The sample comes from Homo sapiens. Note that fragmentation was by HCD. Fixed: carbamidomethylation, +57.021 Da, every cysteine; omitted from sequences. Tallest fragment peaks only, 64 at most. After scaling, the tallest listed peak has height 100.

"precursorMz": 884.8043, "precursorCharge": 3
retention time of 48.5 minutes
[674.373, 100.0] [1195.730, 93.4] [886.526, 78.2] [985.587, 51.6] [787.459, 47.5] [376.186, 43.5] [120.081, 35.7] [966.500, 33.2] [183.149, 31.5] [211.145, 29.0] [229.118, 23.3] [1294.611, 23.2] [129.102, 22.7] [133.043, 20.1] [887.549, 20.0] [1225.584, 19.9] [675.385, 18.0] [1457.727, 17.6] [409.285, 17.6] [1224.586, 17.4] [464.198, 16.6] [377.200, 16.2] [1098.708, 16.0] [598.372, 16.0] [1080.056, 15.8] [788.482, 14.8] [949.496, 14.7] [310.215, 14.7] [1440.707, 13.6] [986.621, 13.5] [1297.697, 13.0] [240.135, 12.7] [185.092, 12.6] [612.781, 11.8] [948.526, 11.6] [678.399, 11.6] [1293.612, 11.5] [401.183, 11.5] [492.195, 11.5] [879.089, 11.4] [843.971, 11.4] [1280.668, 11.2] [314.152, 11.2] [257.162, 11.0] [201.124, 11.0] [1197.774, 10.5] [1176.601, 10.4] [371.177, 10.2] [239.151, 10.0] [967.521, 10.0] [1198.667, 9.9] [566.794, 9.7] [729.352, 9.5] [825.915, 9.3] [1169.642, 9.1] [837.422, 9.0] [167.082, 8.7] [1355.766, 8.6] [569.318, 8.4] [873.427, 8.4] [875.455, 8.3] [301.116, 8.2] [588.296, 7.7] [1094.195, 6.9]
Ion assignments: 674.373 is y6 | 1195.730 is y11 | 886.526 is y8 | 985.587 is y9 | 787.459 is y7 | 120.081 is b2-H2O++ | 966.500 is b9 | 183.149 is int PI-CO | 211.145 is int PI | 129.102 is y1-H2O | 133.043 is Imm-C(cam) | 409.285 is int PLVV | 377.200 is y3 | 598.372 is y11++ | 310.215 is int PLV | 240.135 is b2-NH3 | 185.092 is int PS | 492.195 is int PSFC | 843.971 is y15++ | 257.162 is b2 | 201.124 is int SL | 371.177 is int CPL | 239.151 is b2-H2O | 566.794 is b11-H2O++ | 729.352 is b13++ | 825.915 is b15-NH3++ | 167.082 is int PS-H2O | 1355.766 is y12 | 301.116 is int NN(+0.98)A
Rank 1: QKPIAQNN(+0.98)APSFCPLVVLPSLTEK [long shot, 30%]; else QKPIAQN(+0.98)NAPSFCPLVVLPSLTEK [long shot, 30%]; else QKPIAQ(+0.98)NNAPSFCPLVVLPSLTEK [long shot, 30%]